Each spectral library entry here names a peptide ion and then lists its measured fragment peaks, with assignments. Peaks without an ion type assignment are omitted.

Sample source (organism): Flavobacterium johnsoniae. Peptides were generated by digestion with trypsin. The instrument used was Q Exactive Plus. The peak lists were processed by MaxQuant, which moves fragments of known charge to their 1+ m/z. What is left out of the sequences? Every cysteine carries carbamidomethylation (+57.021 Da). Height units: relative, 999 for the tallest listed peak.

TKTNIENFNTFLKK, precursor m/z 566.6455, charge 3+
120.081 789 immonium F
129.102 999 y(1)-H2O
130.086 175 y(1)-NH3
147.112 142 y(1)
230.150 100 b(2)
275.207 119 y(2)
388.289 61 y(3)
445.237 62 b(4)
535.360 65 y(4)
636.411 86 y(5)
750.453 137 y(6)
801.406 71 b(7)
1011.559 167 y(8)
1140.606 120 y(9)
1468.783 169 y(12)
Chance of being right: 99%

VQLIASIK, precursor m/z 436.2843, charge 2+
72.081 999 immonium V
84.045 66 immonium Q-NH3
84.081 164 immonium K-NH3
86.097 733 immonium L/I
101.071 49 immonium Q
129.102 245 y(1)-H2O
130.086 94 y(1)-NH3
147.113 168 y(1)
201.123 44 y(4)-NH3^2+
211.107 81 b(2)-NH3
228.134 219 b(2)
260.197 50 y(2)
347.228 65 y(3)
385.247 66 int(LIAS)
418.265 128 y(4)
531.349 100 y(5)
644.433 467 y(6)
754.478 131 y(7)-H2O
755.458 76 y(7)-NH3
Chance of being right: 99%

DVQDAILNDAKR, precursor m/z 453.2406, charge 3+
101.071 121 immonium Q
175.119 150 y(1)
187.108 999 a(2)
215.103 121 b(2)
415.247 99 y(7)^2+
508.280 96 y(9)^2+
603.322 435 y(5)
716.404 908 y(6)
1125.594 437 y(10)-H2O
Chance of being right: 99%

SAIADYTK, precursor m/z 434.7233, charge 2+
84.081 113 immonium K-NH3
86.097 999 immonium L/I
129.102 152 y(1)-H2O
130.086 49 y(1)-NH3
131.082 501 a(2)
136.076 619 immonium Y
147.113 148 y(1)
157.133 100 int(AI-CO)
159.076 234 b(2)
185.128 47 int(AI)
248.160 106 y(2)
411.222 114 y(3)
526.251 114 y(4)
597.287 418 y(5)
710.372 290 y(6)
Chance of being right: 99%